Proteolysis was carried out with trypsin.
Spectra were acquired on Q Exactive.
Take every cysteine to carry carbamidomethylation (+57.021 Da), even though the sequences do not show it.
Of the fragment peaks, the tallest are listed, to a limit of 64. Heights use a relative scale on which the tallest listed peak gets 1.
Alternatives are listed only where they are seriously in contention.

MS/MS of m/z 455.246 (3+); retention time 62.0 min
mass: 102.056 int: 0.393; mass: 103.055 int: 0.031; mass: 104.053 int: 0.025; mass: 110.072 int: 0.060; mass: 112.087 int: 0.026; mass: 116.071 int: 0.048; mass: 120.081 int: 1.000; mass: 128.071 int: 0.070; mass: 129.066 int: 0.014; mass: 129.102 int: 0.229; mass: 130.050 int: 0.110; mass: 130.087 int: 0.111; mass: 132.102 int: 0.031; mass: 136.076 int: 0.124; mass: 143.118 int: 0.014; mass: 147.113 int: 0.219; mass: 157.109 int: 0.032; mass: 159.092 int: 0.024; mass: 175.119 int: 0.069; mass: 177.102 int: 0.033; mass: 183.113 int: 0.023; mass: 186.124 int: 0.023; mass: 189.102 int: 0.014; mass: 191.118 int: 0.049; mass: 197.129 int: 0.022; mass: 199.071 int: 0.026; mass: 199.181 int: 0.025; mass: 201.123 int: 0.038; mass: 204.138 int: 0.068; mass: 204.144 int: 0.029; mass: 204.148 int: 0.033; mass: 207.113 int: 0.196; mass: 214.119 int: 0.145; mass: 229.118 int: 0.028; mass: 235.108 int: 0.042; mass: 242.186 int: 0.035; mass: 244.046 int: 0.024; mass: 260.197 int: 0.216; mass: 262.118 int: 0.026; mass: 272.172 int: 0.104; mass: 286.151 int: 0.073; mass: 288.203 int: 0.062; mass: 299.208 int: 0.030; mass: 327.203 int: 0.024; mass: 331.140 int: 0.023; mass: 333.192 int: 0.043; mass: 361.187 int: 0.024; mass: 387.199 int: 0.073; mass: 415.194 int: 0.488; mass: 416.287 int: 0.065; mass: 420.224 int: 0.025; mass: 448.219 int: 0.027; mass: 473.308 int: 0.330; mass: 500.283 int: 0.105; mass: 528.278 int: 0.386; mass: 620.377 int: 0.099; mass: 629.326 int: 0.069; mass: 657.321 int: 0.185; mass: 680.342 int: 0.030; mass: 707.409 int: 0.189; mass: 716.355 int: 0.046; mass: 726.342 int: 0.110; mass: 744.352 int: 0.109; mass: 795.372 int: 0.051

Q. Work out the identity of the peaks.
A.
- 120.081: imm. F
- 415.194: b3
- 102.056: imm. E
- 528.278: b4
- 473.308: y5
- 129.102: y1-H2O
- 147.113: y1
- 260.197: y2
- 207.113: int(SF-CO)
- 707.409: y7
- 657.321: b5
- 214.119: int(GGV)
- 130.087: y1-NH3
- 726.342: b6-H2O
- 744.352: b6
- 500.283: a4
- 620.377: y6
- 286.151: b2
- 387.199: a3
- 629.326: a5
- 416.287: y4
- 716.355: a6
- 235.108: int(SF)
- 242.186: y2-H2O
- 112.087: imm. R-NH3
- 262.118: int(FGG)
- 361.187: int(FGGV)
- 327.203: int(GGVL)

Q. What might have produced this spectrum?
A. REELESFGGVLK, very strong, 99%